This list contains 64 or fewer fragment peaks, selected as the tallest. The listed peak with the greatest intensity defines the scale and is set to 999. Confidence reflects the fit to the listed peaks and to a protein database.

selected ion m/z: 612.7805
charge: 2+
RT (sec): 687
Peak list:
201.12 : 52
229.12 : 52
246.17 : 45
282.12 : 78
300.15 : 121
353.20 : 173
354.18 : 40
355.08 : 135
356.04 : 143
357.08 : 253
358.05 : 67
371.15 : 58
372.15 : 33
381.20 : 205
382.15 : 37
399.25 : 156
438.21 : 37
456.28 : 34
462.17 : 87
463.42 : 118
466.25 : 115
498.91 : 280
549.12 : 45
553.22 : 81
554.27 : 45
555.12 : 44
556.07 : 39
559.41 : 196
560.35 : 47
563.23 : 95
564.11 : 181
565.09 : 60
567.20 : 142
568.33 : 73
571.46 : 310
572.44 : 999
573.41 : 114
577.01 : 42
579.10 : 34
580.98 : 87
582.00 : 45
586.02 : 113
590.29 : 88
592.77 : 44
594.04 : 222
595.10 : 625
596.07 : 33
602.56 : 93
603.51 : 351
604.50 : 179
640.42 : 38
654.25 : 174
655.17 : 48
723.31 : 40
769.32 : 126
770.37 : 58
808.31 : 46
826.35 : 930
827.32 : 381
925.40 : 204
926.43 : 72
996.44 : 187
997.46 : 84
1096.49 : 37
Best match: EVAVGDSTGM[Dioxidation]AR
Posterior probability: 90%
Formula: C47H81N15O21S; Error: +1.0 ppm; Backbone bonds with an ion: 8 of 11; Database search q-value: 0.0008; Protein: Lysyl oxidase homolog 1 (LOXL1, Q08397); Measured neutral mass: 1223.546 Da
Annotation:
mz,ion
201.12,a2
246.17,y2
282.12,b3-H2O
300.15,b3
371.15,a4
381.20,b4-H2O
399.25,b4
438.21,b5-H2O
456.28,b5
463.42,y9^2
466.25,y4
498.91,y10^2
553.22,b6-H2O
567.20,y5
571.46,b6
603.51,prec-H2O^2
640.42,b7-H2O
654.25,y6
655.17,y6 M+1
769.32,y7
770.37,y7 M+1
808.31,y8-H2O
826.35,y8
827.32,y8 M+1
925.40,y9
926.43,y9 M+1
996.44,y10
997.46,y10 M+1

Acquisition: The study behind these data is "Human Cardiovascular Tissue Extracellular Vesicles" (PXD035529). Recorded for this sample: organism: Homo sapiens; material: carotid artery tissue extracellular vesicles. Digestion protease: trypsin. Instrument = Orbitrap Fusion Lumos; fragmentation = CID. Fragments were measured at unit resolution, so match them within 0.5 m/z.